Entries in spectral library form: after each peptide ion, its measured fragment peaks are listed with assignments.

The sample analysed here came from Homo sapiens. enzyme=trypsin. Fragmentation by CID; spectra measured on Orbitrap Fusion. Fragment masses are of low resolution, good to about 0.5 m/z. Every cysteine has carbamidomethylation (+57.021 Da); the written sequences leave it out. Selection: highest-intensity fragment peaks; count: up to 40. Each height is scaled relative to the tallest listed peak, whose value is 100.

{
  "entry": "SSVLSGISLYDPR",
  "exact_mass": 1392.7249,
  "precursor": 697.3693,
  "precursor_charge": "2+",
  "mz_values": [272.21, 274.21, 387.05, 474.42, 494.13, 511.06, 513.17, 515.67, 522.25, 527.92, 549.64, 550.55, 551.45, 561.09, 582.44, 598.59, 599.25, 601.55, 663.80, 666.30, 673.60, 679.15, 680.49, 686.31, 689.20, 691.81, 750.40, 787.12, 826.37, 863.29, 920.52, 921.51, 922.56, 930.25, 944.65, 1007.53, 1008.56, 1093.50, 1120.65, 1122.57],
  "intensity_values": [100.00, 37.20, 33.34, 38.11, 26.96, 27.97, 31.50, 65.07, 34.26, 34.80, 32.60, 85.61, 40.74, 28.34, 34.48, 28.99, 50.14, 27.57, 45.20, 28.70, 38.85, 30.15, 32.99, 53.89, 41.55, 82.70, 64.73, 26.32, 27.28, 33.29, 55.61, 48.51, 35.07, 29.27, 27.01, 85.68, 91.69, 55.20, 41.93, 33.21],
  "ann": ["y2", "b3", "", "b5", "", "", "", "", "", "", "", "", "", "y10^2", "", "", "", "y11-H2O^2", "", "", "", "", "", "", "", "", "y6", "", "b9-H2O", "y7", "y8", "", "", "", "", "y9", "", "", "y10", "b11"]
}
Reliability: 0.99

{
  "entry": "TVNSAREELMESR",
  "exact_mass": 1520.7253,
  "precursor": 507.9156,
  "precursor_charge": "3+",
  "mz_values": [173.08, 262.02, 303.03, 347.98, 353.20, 359.84, 368.04, 370.73, 388.85, 392.50, 393.94, 395.14, 402.01, 410.41, 412.02, 415.09, 428.01, 428.86, 430.00, 447.21, 453.74, 461.01, 468.87, 472.34, 474.43, 489.58, 501.20, 502.03, 504.82, 522.35, 604.78, 605.56, 659.29, 661.65, 662.45, 703.13, 710.73, 711.93, 1034.45, 1061.53],
  "intensity_values": [12.18, 5.98, 2.40, 4.00, 2.88, 2.99, 5.80, 3.30, 9.95, 5.22, 3.75, 2.93, 5.13, 4.78, 4.21, 4.81, 3.74, 2.76, 2.60, 9.11, 2.53, 3.34, 3.45, 3.22, 5.99, 6.67, 2.32, 3.16, 2.62, 3.36, 14.66, 3.58, 2.81, 100.00, 28.22, 3.08, 3.82, 6.78, 3.03, 4.80],
  "ann": ["a2", "y2", "", "", "", "", "", "", "", "", "", "", "b4", "", "", "", "", "", "", "y7^2", "", "", "", "", "", "", "", "", "", "", "y10^2", "", "", "y11^2", "", "", "y12^2", "", "", ""]
}
Reliability: 0.99